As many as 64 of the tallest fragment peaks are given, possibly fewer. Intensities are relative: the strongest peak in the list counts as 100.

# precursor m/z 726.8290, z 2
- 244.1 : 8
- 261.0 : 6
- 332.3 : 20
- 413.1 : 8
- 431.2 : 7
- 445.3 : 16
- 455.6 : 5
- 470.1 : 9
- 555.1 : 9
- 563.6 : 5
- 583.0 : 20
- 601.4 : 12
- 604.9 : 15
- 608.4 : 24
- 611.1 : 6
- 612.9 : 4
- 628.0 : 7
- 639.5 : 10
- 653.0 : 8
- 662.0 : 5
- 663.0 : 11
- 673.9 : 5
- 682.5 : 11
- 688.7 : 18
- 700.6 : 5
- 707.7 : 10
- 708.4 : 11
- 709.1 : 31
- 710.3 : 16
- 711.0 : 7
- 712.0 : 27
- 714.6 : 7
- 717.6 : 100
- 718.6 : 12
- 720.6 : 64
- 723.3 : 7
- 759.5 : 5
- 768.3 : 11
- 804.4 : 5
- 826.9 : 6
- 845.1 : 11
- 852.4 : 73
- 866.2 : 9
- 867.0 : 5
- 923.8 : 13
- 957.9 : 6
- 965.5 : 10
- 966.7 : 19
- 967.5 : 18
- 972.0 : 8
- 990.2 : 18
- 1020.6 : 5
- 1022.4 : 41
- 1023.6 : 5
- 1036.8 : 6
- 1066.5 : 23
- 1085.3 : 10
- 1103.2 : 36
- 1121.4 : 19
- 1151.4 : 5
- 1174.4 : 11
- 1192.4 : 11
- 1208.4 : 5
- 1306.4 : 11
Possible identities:
  EDGEGLEDYLANK: 99%
Formula: C61H93N15O26 | Mass error: +1.3 ppm | Share of listed intensity explained: 45% | Bond coverage: 10 of 12 | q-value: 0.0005 | Protein's organism: Butyrivibrio fibrisolvens | Precursor neutral mass: 1451.643 Da | Order taken from the database: E1-D2, G3-E4
Explained peaks:
- 244.1 : 8 y2-NH3
- 261.0 : 6 y2
- 332.3 : 20 y3
- 413.1 : 8 b4-H2O
- 431.2 : 7 b4
- 445.3 : 16 y4
- 455.6 : 5 n/a
- 470.1 : 9 b5-H2O
- 555.1 : 9 n/a
- 563.6 : 5 n/a
- 583.0 : 20 n/a
- 601.4 : 12 b6
- 604.9 : 15 y11++
- 608.4 : 24 y5
- 611.1 : 6 n/a
- 612.9 : 4 n/a
- 628.0 : 7 n/a
- 639.5 : 10 n/a
- 653.0 : 8 n/a
- 662.0 : 5 n/a
- 663.0 : 11 n/a
- 673.9 : 5 n/a
- 682.5 : 11 n/a
- 688.7 : 18 n/a
- 700.6 : 5 n/a
- 707.7 : 10 n/a
- 708.4 : 11 n/a
- 709.1 : 31 n/a
- 710.3 : 16 n/a
- 711.0 : 7 n/a
- 712.0 : 27 n/a
- 714.6 : 7 n/a
- 717.6 : 100 precursor-H2O++
- 718.6 : 12 n/a
- 720.6 : 64 n/a
- 723.3 : 7 y6
- 759.5 : 5 n/a
- 768.3 : 11 n/a
- 804.4 : 5 n/a
- 826.9 : 6 n/a
- 845.1 : 11 b8
- 852.4 : 73 y7
- 866.2 : 9 n/a
- 867.0 : 5 n/a
- 923.8 : 13 n/a
- 957.9 : 6 n/a
- 965.5 : 10 y8
- 966.7 : 19 n/a
- 967.5 : 18 n/a
- 972.0 : 8 n/a
- 990.2 : 18 n/a
- 1020.6 : 5 n/a
- 1022.4 : 41 y9
- 1023.6 : 5 y9 isotope
- 1036.8 : 6 n/a
- 1066.5 : 23 n/a
- 1085.3 : 10 n/a
- 1103.2 : 36 n/a
- 1121.4 : 19 b10
- 1151.4 : 5 n/a
- 1174.4 : 11 b11-H2O
- 1192.4 : 11 b11
- 1208.4 : 5 y11
- 1306.4 : 11 b12

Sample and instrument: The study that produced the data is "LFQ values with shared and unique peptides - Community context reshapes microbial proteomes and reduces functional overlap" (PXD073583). Conditions of this sample: medium: YCFA medium. The proteins were cleaved with trypsin. The peptide ions were fragmented by CID. The fragment scans are low resolution (about ±0.5 m/z).